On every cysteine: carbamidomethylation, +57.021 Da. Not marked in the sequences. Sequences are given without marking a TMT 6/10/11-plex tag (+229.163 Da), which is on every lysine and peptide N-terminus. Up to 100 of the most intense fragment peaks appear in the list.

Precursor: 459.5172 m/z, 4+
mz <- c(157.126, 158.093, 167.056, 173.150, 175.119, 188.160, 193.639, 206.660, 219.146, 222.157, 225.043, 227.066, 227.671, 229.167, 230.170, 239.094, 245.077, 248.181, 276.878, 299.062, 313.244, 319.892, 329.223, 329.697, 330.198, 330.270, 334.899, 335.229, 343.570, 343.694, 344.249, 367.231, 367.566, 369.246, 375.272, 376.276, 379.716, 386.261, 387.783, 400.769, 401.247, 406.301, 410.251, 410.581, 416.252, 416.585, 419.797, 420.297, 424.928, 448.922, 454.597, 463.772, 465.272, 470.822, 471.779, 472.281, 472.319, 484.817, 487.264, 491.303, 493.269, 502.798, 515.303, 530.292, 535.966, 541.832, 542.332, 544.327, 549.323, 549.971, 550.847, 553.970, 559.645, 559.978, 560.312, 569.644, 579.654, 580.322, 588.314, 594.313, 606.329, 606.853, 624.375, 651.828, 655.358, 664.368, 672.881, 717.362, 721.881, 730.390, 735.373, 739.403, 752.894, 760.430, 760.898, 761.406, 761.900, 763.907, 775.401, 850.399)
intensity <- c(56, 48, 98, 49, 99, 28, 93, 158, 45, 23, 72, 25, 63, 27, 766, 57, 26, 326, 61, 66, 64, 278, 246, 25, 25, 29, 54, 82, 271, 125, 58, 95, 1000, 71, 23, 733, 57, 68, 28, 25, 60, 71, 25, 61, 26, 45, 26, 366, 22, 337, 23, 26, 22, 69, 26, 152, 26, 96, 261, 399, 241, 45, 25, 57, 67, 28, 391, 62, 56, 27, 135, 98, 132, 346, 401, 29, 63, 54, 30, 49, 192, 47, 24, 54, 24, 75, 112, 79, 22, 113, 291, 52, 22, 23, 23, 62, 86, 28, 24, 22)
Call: RIKEDEDDK - 99%
Modified residues: only the fixed ones
Molecular formula: C70[13C]12H138N17[15N]3O26
Explained intensity: 52%
Cleavages seen: 6 of 8
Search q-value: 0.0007
Observed mass: 1834.040 Da
Order not fixed by the main ion series: I2-E4
Peak annotations:
- b1(2+), 193.639
- int ED-18, 227.066
- intact tag, 230.170
- int ED, 245.077
- b4(3+), 329.223
- b5(3+), 367.566
- y1, 376.276
- b6(3+), 410.581
- b3-17(2+), 420.297
- b7(3+), 448.922
- b4-17(2+), 484.817
- b8(3+), 487.264
- y2, 491.303
- b5-17(2+), 542.332
- b5(2+), 550.847
- y3-18, 588.314
- y3, 606.329
- b6-17(2+), 606.853
- b7-17(2+), 664.368
- b7(2+), 672.881
- y4-18, 717.362
- b8-17(2+), 721.881
- b8(2+), 730.390
- y4, 735.373
- y5, 850.399

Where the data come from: The specimen is from Homo sapiens. Recorded for this sample: material: lung tissue; clinical group: never-smoker lung adenocarcinoma without EGFR or ALK alteration; extract: tryptic peptides, high-pH reversed-phase fraction, global proteome; fraction: 13. Enzymatic digestion was performed using trypsin. The peptide ions were fragmented by HCD; the mass spectrometer was Q Exactive.